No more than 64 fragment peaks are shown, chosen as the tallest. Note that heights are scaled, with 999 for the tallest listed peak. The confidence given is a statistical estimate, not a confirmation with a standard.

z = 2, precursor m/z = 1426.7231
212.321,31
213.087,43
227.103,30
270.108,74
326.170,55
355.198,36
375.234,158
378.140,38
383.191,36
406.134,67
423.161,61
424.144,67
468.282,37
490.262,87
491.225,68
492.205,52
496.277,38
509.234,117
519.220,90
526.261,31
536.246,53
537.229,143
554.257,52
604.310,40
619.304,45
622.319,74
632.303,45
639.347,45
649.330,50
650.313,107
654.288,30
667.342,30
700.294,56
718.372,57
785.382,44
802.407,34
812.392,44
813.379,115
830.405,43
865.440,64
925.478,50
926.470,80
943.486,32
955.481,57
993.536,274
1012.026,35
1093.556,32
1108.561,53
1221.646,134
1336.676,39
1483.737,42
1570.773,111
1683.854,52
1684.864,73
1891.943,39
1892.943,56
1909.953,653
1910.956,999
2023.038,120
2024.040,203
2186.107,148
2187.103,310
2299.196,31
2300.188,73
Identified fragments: 375.23 is y3 | 490.26 is y4 | 619.30 is y5 | 718.37 is y6 | 865.44 is y7 | 993.54 is y8 | 1108.56 is y9 | 1221.65 is y10 | 1336.68 is y11 | 1483.74 is y12 | 1570.77 is y13 | 1683.85 is y14 | 1909.95 is y16 | 955.48 is y16^2 | 2023.04 is y17 | 1012.03 is y17^2 | 2186.11 is y18 | 1093.56 is y18^2 | 2299.20 is y19 | 554.26 is b6 | 667.34 is b7 | 830.41 is b8 | 943.49 is b9 | 1891.94 is y16-H2O | 1892.94 is y16-NH3 | 423.16 is b5-H2O | 424.14 is b5-NH3 | 536.25 is b6-H2O | 537.23 is b6-NH3 | 649.33 is b7-H2O | 650.31 is b7-NH3 | 812.39 is b8-H2O | 813.38 is b8-NH3 | 925.48 is b9-H2O | 926.47 is b9-NH3 | 526.26 is a6 | 639.35 is a7 | 802.41 is a8 | 213.09 is internal PD | 227.10 is internal PE | 270.11 is internal GPD | 326.17 is internal PDL | 383.19 is internal GPDL | 1684.86 is y14 13C | 1910.96 is y16 13C | 2024.04 is y17 13C | 2187.10 is y18 13C | 2300.19 is y19 13C
Interpretation: GNGPDLIYLPELSFDIDKFVEDVTR
Confidence: 99%
Modifications: none
Elemental formula: C130H198N30O42
Precursor error: +1.3 ppm
Matched intensity: 86%
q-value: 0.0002
Source protein: Pyrophosphate--fructose 6-phosphate 1-phosphotransferase (pfp, A3DCA6)
Species: Acetivibrio thermocellus
Measured neutral mass: 2851.432 Da

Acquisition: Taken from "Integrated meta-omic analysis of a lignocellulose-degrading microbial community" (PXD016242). Experimental condition: organism: SEM1b microbial consortium (Ruminiclostridium thermocellum, Coprothermobacter proteolyticus, Methanothermobacter thermautotrophicus and others); material: cells from culture; medium: spruce cellulose medium; time: 13 h. The peptides result from digestion with trypsin. Spectra were recorded on Q Exactive using HCD fragmentation.